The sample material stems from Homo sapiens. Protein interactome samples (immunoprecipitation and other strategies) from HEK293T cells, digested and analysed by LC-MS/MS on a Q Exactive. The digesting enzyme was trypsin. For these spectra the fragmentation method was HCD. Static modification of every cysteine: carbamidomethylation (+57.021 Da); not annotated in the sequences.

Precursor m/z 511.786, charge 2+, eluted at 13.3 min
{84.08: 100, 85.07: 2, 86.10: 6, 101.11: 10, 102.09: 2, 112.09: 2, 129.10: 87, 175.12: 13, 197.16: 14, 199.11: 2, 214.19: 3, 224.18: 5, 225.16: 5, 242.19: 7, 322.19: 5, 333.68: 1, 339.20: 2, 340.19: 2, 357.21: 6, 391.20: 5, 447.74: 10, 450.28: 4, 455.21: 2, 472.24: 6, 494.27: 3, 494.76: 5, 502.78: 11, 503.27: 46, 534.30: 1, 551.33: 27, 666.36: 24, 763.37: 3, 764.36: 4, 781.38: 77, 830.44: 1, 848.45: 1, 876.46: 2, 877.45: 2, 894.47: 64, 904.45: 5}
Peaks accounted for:
- immonium K-17, 84.08
- immonium L/I, 86.10
- a(1), 101.11
- immonium R-17, 112.09
- y(1), 175.12
- a(2), 214.19
- b(2)-18, 224.18
- b(2)-17, 225.16
- b(2), 242.19
- y(2), 322.19
- y(5)^2+, 333.68
- b(3)-18, 339.20
- b(3)-17, 340.19
- b(3), 357.21
- y(6)^2+, 391.20
- y(7)^2+, 447.74
- y(3), 450.28
- b(4)-17, 455.21
- b(4), 472.24
- prec-18^2+, 502.78
- prec-17^2+, 503.27
- y(4)-17, 534.30
- y(4), 551.33
- y(5), 666.36
- y(6)-18, 763.37
- y(6)-17, 764.36
- y(6), 781.38
- b(7)-18, 830.44
- b(7), 848.45
- y(7)-18, 876.46
- y(7)-17, 877.45
- y(7), 894.47
Candidate sequences:
1. KLDDTKFR [0.70]
2. KLDN[+0.9840]TKFR [0.20]
Another sequence also explains some of the peaks.
Observed mass: 1021.557 Da